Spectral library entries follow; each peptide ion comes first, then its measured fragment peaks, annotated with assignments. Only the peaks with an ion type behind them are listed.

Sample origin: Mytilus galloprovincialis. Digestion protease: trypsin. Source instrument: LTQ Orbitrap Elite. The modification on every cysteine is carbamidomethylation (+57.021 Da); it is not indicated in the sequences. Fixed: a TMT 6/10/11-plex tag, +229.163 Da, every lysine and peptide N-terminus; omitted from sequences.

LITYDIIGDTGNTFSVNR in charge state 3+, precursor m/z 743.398
136.076(105) = immonium Y
175.119(57) = y1
230.170(277) = intact tag
272.136(66) = y2-NH3
315.259(84) = a1
343.255(177) = b1
456.338(126) = b2
475.262(94) = y4
557.386(220) = b3
720.444(96) = b4
723.381(51) = y6
835.476(999) = b5
894.443(82) = y8
948.557(188) = b6
995.484(81) = y9
1149.525(49) = y11-H2O
1167.537(194) = y11
Match confidence: high, 99%

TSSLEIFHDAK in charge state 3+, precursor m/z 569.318
102.054(63) = immonium E
110.070(519) = immonium H
120.080(302) = immonium F
230.168(241) = intact tag
253.091(98) = internal HD
257.138(49) = internal FH-CO
285.132(60) = internal FH
303.221(29) = a1
331.216(66) = b1
376.272(139) = y1
400.159(26) = internal FHD
418.247(59) = b2
447.309(413) = y2
477.282(51) = a3
487.267(62) = b3-H2O
505.277(365) = b3
544.326(25) = y3-H2O
562.335(520) = y3
590.367(174) = a4
600.352(32) = b4-H2O
618.361(399) = b4
699.393(227) = y4
719.407(211) = a5
747.402(999) = b5
832.493(57) = a6
846.462(79) = y5
860.486(218) = b6
979.557(26) = a7
1007.555(71) = b7
Match confidence: high, 99%

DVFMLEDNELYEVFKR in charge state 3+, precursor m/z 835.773
120.080(257) = immonium F
136.076(184) = immonium Y
175.119(317) = y1
230.170(999) = intact tag
345.197(677) = b1
416.270(230) = a2
444.263(296) = b2
591.333(614) = b3
722.373(781) = b4
890.528(193) = y5-NH3
1070.612(244) = y6
1079.521(275) = b7
1426.769(183) = y9
1541.791(162) = y10
Match confidence: high, 99%

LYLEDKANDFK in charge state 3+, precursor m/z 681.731
120.080(39) = immonium F
136.075(90) = immonium Y
230.169(999) = intact tag
315.258(143) = a1
343.253(178) = b1
376.275(174) = y1
478.323(48) = a2
506.316(138) = b2
523.343(235) = y2
619.399(40) = b3
638.369(195) = y3
748.435(38) = b4
863.468(141) = b5
Match confidence: high, 99%